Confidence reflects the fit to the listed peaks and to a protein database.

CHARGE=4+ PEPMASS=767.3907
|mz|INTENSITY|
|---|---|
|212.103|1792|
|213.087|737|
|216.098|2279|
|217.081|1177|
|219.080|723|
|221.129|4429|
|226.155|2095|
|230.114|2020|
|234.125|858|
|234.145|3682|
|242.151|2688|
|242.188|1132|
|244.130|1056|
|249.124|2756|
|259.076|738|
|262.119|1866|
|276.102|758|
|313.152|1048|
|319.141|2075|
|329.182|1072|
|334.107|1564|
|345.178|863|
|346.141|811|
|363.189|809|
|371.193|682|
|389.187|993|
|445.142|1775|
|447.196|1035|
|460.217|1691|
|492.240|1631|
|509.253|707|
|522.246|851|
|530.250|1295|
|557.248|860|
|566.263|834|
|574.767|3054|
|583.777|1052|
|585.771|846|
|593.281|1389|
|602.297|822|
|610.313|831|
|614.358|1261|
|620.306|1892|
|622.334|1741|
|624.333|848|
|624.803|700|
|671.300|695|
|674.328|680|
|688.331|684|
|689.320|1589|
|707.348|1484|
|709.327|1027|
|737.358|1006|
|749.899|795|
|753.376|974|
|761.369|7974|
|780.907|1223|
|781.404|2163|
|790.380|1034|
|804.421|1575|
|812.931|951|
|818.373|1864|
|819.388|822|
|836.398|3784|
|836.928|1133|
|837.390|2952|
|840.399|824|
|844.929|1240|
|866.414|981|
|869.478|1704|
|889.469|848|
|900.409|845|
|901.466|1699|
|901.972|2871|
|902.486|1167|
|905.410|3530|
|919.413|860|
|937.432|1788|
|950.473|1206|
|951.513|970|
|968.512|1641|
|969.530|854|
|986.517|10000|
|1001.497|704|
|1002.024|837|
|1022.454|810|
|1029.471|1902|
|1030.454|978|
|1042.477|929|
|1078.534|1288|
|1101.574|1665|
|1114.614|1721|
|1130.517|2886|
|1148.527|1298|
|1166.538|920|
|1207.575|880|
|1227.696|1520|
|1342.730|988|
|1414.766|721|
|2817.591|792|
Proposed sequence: FTDKQSETQTVLQM(ox)ADLKPKPATEESK
Certainty: 0.99
Competing matches: none
Modified residues: oxidation on M14 | Formula: C131H216N34O48S | Calculated monoisotopic mass: 3065.5227 Da | Mass error: +3.6 ppm | Bonds covered: 18 of 26 | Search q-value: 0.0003 | Protein match: Putative Nitrite oxidoreductase, cytochrome c containing membrane subunit (NITMOv2_3640, A0A0K2GHE3) | Position in protein: 162-188 | Order not shown by the fragments: F1-T2, D3-K4, E7-T8, Q9-T10, M14-A15, P21-A22, T23-E24, S26-K27
Marked peaks:
* 212.10 = internal TQ-H2O
* 216.10 = internal QS
* 217.08 = internal TD
* 219.08 = internal M(ox)A
* 221.13 = a2+
* 226.16 = internal KP
* 230.11 = internal TQ
* 234.15 = y2+
* 242.15 = internal LQ
* 242.19 = internal LK
* 244.13 = internal DK
* 249.12 = b2+
* 276.10 = internal QM(ox)
* 329.18 = internal QTV
* 334.11 = internal M(ox)AD
* 345.18 = y3-H2O+
* 346.14 = b3-H2O+
* 363.19 = y3+
* 389.19 = internal LQM(ox)
* 447.20 = internal M(ox)ADL
* 460.22 = b8-H2O++
* 492.24 = b4+
* 574.77 = b10-H2O++
* 583.78 = b10++
* 593.28 = y5+
* 602.30 = b5-H2O+
* 614.36 = y11++
* 620.31 = b5+
* 624.33 = internal PKPATE
* 624.80 = b11-NH3++
* 689.32 = b6-H2O+
* 707.35 = b6+
* 761.37 = y7+
* 780.91 = y14++
* 781.40 = y14++ 13C
* 812.93 = y15-CH4SO++
* 818.37 = b7-H2O+
* 844.93 = y15++
* 869.48 = y16-CH4SO++
* 889.47 = y8+
* 901.47 = y16++
* 901.97 = y16++ 13C
* 919.41 = b8-H2O+
* 937.43 = b8+
* 968.51 = y9-H2O+
* 986.52 = y9+
* 1114.61 = y10+
* 1148.53 = b10-H2O+
* 1166.54 = b10+
* 1227.70 = y11+
* 1342.73 = y12+

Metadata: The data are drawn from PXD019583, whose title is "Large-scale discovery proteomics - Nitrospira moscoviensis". Organism: Nitrospira moscoviensis. Sample conditions: strain: M-1; genome: NZ_CP011801.1; material: cells; medium: NOB mineral salts medium with nitrite; setting: membrane bioreactor, steady state; extract: membrane protein fraction (DDM solubilised). Digestion of the proteins employed trypsin. The peptides were measured on Q Exactive.